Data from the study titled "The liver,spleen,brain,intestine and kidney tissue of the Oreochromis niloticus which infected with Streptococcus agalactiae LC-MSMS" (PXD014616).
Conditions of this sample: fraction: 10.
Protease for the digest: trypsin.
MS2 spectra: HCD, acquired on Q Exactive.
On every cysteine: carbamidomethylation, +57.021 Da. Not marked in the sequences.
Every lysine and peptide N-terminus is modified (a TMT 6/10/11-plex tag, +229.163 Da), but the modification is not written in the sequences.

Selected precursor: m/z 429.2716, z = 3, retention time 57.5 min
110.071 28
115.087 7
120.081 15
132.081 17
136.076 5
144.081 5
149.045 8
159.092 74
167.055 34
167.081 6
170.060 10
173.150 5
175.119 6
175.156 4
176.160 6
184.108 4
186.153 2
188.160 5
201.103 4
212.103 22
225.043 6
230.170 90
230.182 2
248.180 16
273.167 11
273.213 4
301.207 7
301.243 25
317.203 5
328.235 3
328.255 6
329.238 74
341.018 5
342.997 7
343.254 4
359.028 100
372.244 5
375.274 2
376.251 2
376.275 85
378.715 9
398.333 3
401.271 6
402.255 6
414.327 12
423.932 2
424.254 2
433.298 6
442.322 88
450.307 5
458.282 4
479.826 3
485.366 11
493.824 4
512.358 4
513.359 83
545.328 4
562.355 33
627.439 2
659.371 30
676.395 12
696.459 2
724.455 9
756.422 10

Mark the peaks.
159.092 Imm-W | 184.108 int(PN-CO) | 212.103 int(PN) | 230.170 intact tag | 273.167 y2-NH3^2+ | 301.243 a1 | 329.238 b1 | 376.275 y1 | 378.715 y4-NH3^2+ | 414.327 a2 | 442.322 b2 | 485.366 a3 | 513.359 b3 | 545.328 y2-NH3 | 562.355 y2 | 659.371 y3-NH3 | 676.395 y3 | 696.459 a5 | 724.455 b5 | 756.422 y4-NH3

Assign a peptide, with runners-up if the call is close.
1) VLAPNWK - firm

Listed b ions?
b1, b2, b3 and b5.

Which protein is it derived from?
Small ribosomal subunit protein uS15 (RPS13, A0A669E6V5), residues 134 to 140.

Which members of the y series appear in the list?
y1, y2 and y3.